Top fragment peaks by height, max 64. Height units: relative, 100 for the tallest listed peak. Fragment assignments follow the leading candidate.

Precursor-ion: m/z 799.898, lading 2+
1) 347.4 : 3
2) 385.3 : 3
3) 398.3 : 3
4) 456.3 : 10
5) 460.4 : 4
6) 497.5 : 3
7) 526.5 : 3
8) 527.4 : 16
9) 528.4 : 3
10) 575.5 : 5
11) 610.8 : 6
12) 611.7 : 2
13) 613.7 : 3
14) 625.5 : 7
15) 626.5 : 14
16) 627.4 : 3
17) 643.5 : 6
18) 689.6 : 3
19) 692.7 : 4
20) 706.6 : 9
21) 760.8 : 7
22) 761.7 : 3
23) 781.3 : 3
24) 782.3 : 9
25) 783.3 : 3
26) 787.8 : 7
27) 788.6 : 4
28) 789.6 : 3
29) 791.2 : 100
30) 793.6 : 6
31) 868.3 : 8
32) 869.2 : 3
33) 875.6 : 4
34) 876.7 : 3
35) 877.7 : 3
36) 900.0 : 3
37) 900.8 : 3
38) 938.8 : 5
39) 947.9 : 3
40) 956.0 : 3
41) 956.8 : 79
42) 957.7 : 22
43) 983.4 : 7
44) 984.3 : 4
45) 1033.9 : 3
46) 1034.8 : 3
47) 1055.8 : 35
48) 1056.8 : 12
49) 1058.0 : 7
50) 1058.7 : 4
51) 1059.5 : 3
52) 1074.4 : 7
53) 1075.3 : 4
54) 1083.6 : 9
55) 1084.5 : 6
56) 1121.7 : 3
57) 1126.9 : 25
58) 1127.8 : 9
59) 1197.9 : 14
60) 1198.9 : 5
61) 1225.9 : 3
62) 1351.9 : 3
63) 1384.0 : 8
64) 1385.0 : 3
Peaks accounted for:
m/z 347.4: y(3)+
m/z 385.3: b(3)-NH3+
m/z 456.3: b(4)-NH3+
m/z 460.4: y(4)+
m/z 526.5: b(5)-H2O+
m/z 527.4: b(5)-NH3+
m/z 528.4: b(5)-NH3+ M+1
m/z 575.5: y(5)+
m/z 625.5: b(6)-H2O+
m/z 626.5: b(6)-NH3+
m/z 627.4: b(6)-NH3+ M+1
m/z 643.5: b(6)+
m/z 689.6: y(6)-NH3+
m/z 692.7: y(12)++
m/z 706.6: y(6)+
m/z 791.2: parent-H2O++
m/z 793.6: y(7)+
m/z 875.6: b(8)-H2O+
m/z 956.8: y(8)+
m/z 957.7: y(8)+ M+1
m/z 1055.8: y(9)+
m/z 1056.8: y(9)+ M+1
m/z 1121.7: b(10)-H2O+
m/z 1126.9: y(10)+
m/z 1127.8: y(10)+ M+1
m/z 1197.9: y(11)+
m/z 1198.9: y(11)+ M+1
m/z 1351.9: b(12)+
m/z 1384.0: y(12)+
m/z 1385.0: y(12)+ M+1
Proposed sequence: QSWAAVYSMDIVTK
ID confidence: almost certain
Runners-up: n/a
Modifications: none
Intensity explained: 74%
Bonds covered: 11 of 13
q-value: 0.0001
Order not shown by the fragments: Q1-S2, T13-K14

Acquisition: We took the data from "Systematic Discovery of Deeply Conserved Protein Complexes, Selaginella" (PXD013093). The sample derives from Selaginella moellendorffii. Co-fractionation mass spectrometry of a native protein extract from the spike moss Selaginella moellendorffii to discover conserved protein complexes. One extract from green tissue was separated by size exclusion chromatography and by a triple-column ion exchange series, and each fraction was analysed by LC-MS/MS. Sample conditions: run type: fraction series; material: green tissue; extract: native protein extract, size exclusion chromatography; fraction: SEC fraction 26. Enzyme: trypsin. The instrument in this experiment was Orbitrap Fusion Lumos. Low-resolution MS/MS; allow 0.5 m/z on fragment masses.